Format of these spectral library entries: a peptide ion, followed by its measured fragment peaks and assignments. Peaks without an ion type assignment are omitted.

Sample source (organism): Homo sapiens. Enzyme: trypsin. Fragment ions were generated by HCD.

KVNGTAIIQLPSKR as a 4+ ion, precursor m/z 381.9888
- <peak mz="157.1356" i="17"/> [internal-AI-CO]
- <peak mz="175.1212" i="25"/> [y1]
- <peak mz="185.1313" i="11"/> [internal-AI]
- <peak mz="199.1832" i="21"/> [internal-II-CO]
- <peak mz="200.1796" i="2"/> [a2]
- <peak mz="214.1574" i="10"/> [internal-IQ-CO]
- <peak mz="227.1779" i="6"/> [internal-II]
- <peak mz="241.6423" i="5"/> [b5-H2O^2+]
- <peak mz="242.1530" i="45"/> [internal-IQ]
- <peak mz="255.1121" i="5"/> [internal-NGT-H2O]
- <peak mz="273.1223" i="3"/> [internal-NGT]
- <peak mz="313.1907" i="3"/> [internal-PSK]
- <peak mz="342.2169" i="4"/> [b3]
- <peak mz="355.2401" i="15"/> [internal-IIQ]
- <peak mz="390.2503" i="7"/> [y3]
- <peak mz="399.2403" i="5"/> [b4]
- <peak mz="421.2719" i="11"/> [y7^2+]
- <peak mz="426.2779" i="2"/> [internal-AIIQ]
- <peak mz="470.2767" i="8"/> [y4-NH3]
- <peak mz="477.8142" i="5"/> [y8^2+]
- <peak mz="482.2778" i="16"/> [b5-H2O]
- <peak mz="487.3049" i="100"/> [y4]
- <peak mz="500.2898" i="9"/> [b5]
- <peak mz="543.3339" i="5"/> [a6]
- <peak mz="553.3138" i="9"/> [b6-H2O]
- <peak mz="571.3298" i="16"/> [b6]
- <peak mz="600.3908" i="59"/> [y5]
- <peak mz="666.4050" i="3"/> [b7-H2O]
- <peak mz="711.4234" i="8"/> [y6-NH3]
- <peak mz="728.4506" i="49"/> [y6]
- <peak mz="841.5341" i="11"/> [y7]
Confidence: 0.99

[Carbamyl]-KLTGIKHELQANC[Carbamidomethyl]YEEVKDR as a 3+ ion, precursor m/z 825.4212
- <peak mz="136.0759" i="14"/> [Y immonium]
- <peak mz="175.1193" i="100"/> [y1]
- <peak mz="242.1508" i="11"/> [internal-LQ]
- <peak mz="242.1866" i="30"/> [internal-IK]
- <peak mz="267.1096" i="17"/> [internal-HE]
- <peak mz="290.1465" i="25"/> [y2]
- <peak mz="418.2406" i="38"/> [y3]
- <peak mz="475.7744" i="27"/> [b8^2+]
- <peak mz="517.3093" i="43"/> [y4]
- <peak mz="532.3221" i="35"/> [b9^2+]
- <peak mz="549.7483" i="12"/> [y8^2+]
- <peak mz="596.3456" i="16"/> [b10^2+]
- <peak mz="646.3530" i="52"/> [y5]
- <peak mz="757.3818" i="12"/> [y6-H2O]
- <peak mz="775.3953" i="90"/> [y6]
- <peak mz="895.9113" i="18"/> [y14^2+]
- <peak mz="938.4593" i="78"/> [y7]
- <peak mz="959.9626" i="15"/> [y15^2+]
- <peak mz="1063.6353" i="13"/> [b9]
- <peak mz="1095.5323" i="26"/> [y18^2+]
- <peak mz="1098.4879" i="43"/> [y8]
- <peak mz="1212.5331" i="66"/> [y9]
- <peak mz="1283.5709" i="73"/> [y10]
- <peak mz="1394.6006" i="18"/> [y11-NH3]
- <peak mz="1411.6284" i="30"/> [y11]
- <peak mz="1524.7144" i="26"/> [y12]
- <peak mz="1653.7609" i="14"/> [y13]
Confidence: 0.98

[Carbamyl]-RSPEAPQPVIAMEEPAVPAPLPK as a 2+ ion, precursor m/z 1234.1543
- <peak mz="129.1021" i="6"/> [y1-H2O]
- <peak mz="141.1023" i="6"/> [internal-AP-CO]
- <peak mz="147.1127" i="7"/> [y1]
- <peak mz="169.0972" i="20"/> [internal-AP]
- <peak mz="183.1493" i="11"/> [internal-PL-CO]
- <peak mz="200.1142" i="6"/> [b1]
- <peak mz="211.1442" i="9"/> [internal-PL]
- <peak mz="226.1183" i="4"/> [internal-PQ]
- <peak mz="226.1549" i="15"/> [y2-H2O]
- <peak mz="244.1654" i="100"/> [y2]
- <peak mz="266.1497" i="20"/> [internal-PAP]
- <peak mz="268.1654" i="8"/> [internal-PAV]
- <peak mz="298.1399" i="4"/> [internal-PEA]
- <peak mz="357.2493" i="6"/> [y3]
- <peak mz="379.2337" i="26"/> [internal-PAPL]
- <peak mz="436.2556" i="3"/> [internal-PAVPA]
- <peak mz="454.3016" i="54"/> [y4]
- <peak mz="513.2420" i="10"/> [b4]
- <peak mz="525.3395" i="7"/> [y5]
- <peak mz="584.2792" i="11"/> [b5]
- <peak mz="595.3196" i="6"/> [b11^2+]
- <peak mz="622.3919" i="72"/> [y6]
- <peak mz="721.4598" i="7"/> [y7]
- <peak mz="809.3897" i="15"/> [b7]
- <peak mz="889.5499" i="11"/> [y9]
- <peak mz="988.4832" i="4"/> [b9-NH3]
- <peak mz="1005.5103" i="8"/> [b9]
- <peak mz="1090.5994" i="3"/> [a10]
- <peak mz="1118.5963" i="11"/> [b10]
- <peak mz="1189.6354" i="6"/> [b11]
- <peak mz="1225.6437" i="10"/> [precursor-NH3^2+]
- <peak mz="1320.6707" i="4"/> [b12]
- <peak mz="1349.7175" i="4"/> [y13]
- <peak mz="1449.7064" i="5"/> [b13]
- <peak mz="1561.7306" i="8"/> [b14-NH3]
- <peak mz="1562.7336" i="8"/> [b14-NH3 isotope]
- <peak mz="1578.7548" i="15"/> [b14]
- <peak mz="1729.8099" i="4"/> [b16-NH3]
- <peak mz="1746.8472" i="5"/> [b16]
- <peak mz="1817.9170" i="11"/> [a17]
- <peak mz="1818.9279" i="13"/> [a17 isotope]
- <peak mz="1828.8909" i="13"/> [b17-NH3]
- <peak mz="1845.9133" i="14"/> [b17]
- <peak mz="1846.9100" i="18"/> [b17 isotope]
- <peak mz="1996.9659" i="5"/> [b19-NH3]
- <peak mz="1997.9781" i="7"/> [b19-NH3 isotope]
Confidence: 0.99

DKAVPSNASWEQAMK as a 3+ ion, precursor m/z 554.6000
- <peak mz="129.1025" i="25"/> [y1-H2O]
- <peak mz="130.0866" i="15"/> [y1-NH3]
- <peak mz="147.1131" i="29"/> [y1]
- <peak mz="159.0921" i="36"/> [W immonium]
- <peak mz="226.1191" i="18"/> [b2-H2O]
- <peak mz="244.1304" i="12"/> [b2]
- <peak mz="246.1251" i="10"/> [internal-SW-CO]
- <peak mz="268.1664" i="4"/> [internal-AVP]
- <peak mz="274.1195" i="12"/> [internal-SW]
- <peak mz="278.1538" i="16"/> [y2]
- <peak mz="281.1255" i="16"/> [internal-PSN-H2O]
- <peak mz="297.1578" i="10"/> [b3-H2O]
- <peak mz="299.1353" i="17"/> [internal-PSN]
- <peak mz="299.2062" i="4"/> [internal-KAV]
- <peak mz="315.1676" i="9"/> [b3]
- <peak mz="349.1910" i="18"/> [y3]
- <peak mz="370.1716" i="19"/> [internal-PSNA]
- <peak mz="386.2405" i="9"/> [a4]
- <peak mz="396.2230" i="4"/> [b4-H2O]
- <peak mz="397.2097" i="6"/> [b4-NH3]
- <peak mz="414.2353" i="100"/> [b4]
- <peak mz="457.2056" i="11"/> [internal-PSNAS]
- <peak mz="460.2253" i="12"/> [y4-NH3]
- <peak mz="477.2504" i="21"/> [y4]
- <peak mz="580.3085" i="6"/> [b6-H2O]
- <peak mz="588.2827" i="6"/> [y5-H2O]
- <peak mz="598.3223" i="12"/> [b6]
- <peak mz="606.2929" i="70"/> [y5]
- <peak mz="694.3562" i="4"/> [b7-H2O]
- <peak mz="695.3379" i="17"/> [b7-NH3]
- <peak mz="712.3644" i="42"/> [b7]
- <peak mz="783.4005" i="15"/> [b8]
- <peak mz="792.3726" i="75"/> [y6]
- <peak mz="852.4174" i="5"/> [b9-H2O]
- <peak mz="853.4147" i="6"/> [b9-NH3]
- <peak mz="870.4336" i="11"/> [b9]
- <peak mz="879.4075" i="60"/> [y7]
- <peak mz="950.4345" i="16"/> [y8]
Confidence: 0.90